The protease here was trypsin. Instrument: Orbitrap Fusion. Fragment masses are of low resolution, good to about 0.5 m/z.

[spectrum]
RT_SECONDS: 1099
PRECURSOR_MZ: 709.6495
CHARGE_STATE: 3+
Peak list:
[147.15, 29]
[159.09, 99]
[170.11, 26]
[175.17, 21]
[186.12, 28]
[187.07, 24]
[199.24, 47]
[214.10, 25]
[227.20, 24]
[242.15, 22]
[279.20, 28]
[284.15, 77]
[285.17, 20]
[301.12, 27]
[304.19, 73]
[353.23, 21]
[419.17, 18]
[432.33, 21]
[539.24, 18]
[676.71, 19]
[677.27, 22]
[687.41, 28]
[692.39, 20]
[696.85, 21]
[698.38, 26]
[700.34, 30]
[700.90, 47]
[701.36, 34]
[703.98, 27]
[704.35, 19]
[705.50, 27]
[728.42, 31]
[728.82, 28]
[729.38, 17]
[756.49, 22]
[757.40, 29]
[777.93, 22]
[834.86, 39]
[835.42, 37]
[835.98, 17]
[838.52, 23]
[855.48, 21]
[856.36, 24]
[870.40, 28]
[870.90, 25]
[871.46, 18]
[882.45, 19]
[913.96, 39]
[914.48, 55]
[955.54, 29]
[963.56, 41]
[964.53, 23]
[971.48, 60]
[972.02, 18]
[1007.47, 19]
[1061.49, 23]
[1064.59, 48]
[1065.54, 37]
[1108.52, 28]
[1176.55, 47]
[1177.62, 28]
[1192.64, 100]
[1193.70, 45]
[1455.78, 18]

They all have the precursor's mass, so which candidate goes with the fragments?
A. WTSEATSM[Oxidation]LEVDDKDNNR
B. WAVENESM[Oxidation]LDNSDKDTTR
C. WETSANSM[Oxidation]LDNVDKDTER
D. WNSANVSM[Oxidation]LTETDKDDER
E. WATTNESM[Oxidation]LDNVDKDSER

D fits best. How many b and y ions does each candidate match? 2 for A, 3 for B, 4 for C, 12 for D and 4 for E.

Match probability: 0.99
Ion assignments:
159.09  immonium W
175.17  y1
284.15  b2-NH3
301.12  b2
304.19  y2
419.17  y3
703.98  parent-H2O+++
728.42  y12++
777.93  y13++
834.86  y14++
870.40  y15++
913.96  y16++
1007.47  y8
1108.52  y9
1455.78  y12